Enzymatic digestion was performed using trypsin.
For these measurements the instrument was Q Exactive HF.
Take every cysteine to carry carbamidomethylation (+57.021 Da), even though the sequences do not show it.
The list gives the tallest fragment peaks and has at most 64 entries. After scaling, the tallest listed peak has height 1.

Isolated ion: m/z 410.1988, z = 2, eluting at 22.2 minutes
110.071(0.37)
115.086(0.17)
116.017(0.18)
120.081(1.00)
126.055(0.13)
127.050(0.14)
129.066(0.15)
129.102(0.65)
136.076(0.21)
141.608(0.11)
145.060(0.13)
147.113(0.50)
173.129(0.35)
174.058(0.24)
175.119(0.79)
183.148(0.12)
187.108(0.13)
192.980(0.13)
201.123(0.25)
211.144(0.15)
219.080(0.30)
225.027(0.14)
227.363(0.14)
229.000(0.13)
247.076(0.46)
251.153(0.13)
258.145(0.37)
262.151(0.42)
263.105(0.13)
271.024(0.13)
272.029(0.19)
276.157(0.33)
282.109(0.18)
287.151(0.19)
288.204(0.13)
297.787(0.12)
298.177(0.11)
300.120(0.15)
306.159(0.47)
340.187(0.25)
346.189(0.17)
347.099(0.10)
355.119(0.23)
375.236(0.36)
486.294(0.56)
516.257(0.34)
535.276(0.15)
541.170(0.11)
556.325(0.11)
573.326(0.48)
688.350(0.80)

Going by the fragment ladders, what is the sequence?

The neutral mass calculated from the precursor m/z 410.1988 and charge 2+ is 818.383 Da.

Reading from the C-terminal end, the y series starts at water plus a proton (19.018):
y1 147.113: +128.095 = K
y2 276.157: +129.044 = E
y4 486.294: +210.137 = a gap that could be L/I + P
y5 573.326: +87.032 = S
y6 688.350: +115.024 = D
Difference between MH+ and the last y ion: 131.04 = M

Combined: MDS[gap 210.137]EK. These steps give only the mass of each gap.

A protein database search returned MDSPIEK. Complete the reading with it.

210.137 Da is PI, whose residues add up to 210.137.
Its calculated mass is 818.384 Da, and the precursor gives 818.383.

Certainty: fairly high, 90%
Close rivals: MDSPLEK - very low, 10%
Fragment assignments under the best match: y1 = 147.113 | y2 = 276.157 | y4 = 486.294 | y5 = 573.326 | y6 = 688.350 | b2 = 247.076 | y1-H2O = 129.102 | y2-H2O = 258.145 | a2 = 219.080 | int DSP-H2O = 282.109 | int SPI = 298.177 | int DSP = 300.120 | int PIE = 340.187